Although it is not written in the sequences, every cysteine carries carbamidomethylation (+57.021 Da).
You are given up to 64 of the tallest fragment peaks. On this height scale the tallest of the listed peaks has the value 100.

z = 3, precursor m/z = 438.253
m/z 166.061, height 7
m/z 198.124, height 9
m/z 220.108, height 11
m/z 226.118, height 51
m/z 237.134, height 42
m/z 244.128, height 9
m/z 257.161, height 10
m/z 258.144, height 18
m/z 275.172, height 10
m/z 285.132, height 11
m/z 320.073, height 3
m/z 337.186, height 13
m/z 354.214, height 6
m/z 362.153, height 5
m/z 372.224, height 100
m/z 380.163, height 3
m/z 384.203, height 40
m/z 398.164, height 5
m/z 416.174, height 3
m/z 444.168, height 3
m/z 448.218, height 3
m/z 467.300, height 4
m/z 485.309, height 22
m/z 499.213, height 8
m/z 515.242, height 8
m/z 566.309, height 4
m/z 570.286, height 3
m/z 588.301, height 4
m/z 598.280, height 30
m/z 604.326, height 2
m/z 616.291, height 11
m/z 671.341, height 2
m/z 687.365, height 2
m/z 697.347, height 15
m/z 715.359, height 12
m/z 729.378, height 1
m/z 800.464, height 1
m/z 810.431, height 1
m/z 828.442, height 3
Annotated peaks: internal PQ-CO (198.12) | internal PQ (226.12) | b2 (237.13) | y2-H2O (257.16) | y2-NH3 (258.14) | y2 (275.17) | internal HF (285.13) | y3-H2O (354.21) | internal FMT-H2O (362.15) | y3 (372.22) | internal FMT (380.16) | b3 (384.20) | internal HFM (416.17) | y4-H2O (467.30) | y4 (485.31) | b4 (515.24) | b5-H2O (598.28) | b5 (616.29) | a6 (687.37) | b6-H2O (697.35) | b6 (715.36) | b7-H2O (810.43) | b7 (828.44)
Potential peptides: {"VHFMTVLLPQK": 0.99}
Modified residues: none | Elemental formula: C62H101N15O14S | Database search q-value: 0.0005

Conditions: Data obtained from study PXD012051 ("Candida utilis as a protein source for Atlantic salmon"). Source organism: Salmo salar. Recorded for this sample: material: blood plasma. Proteolytic enzyme: trypsin. For these measurements the instrument was Q Exactive.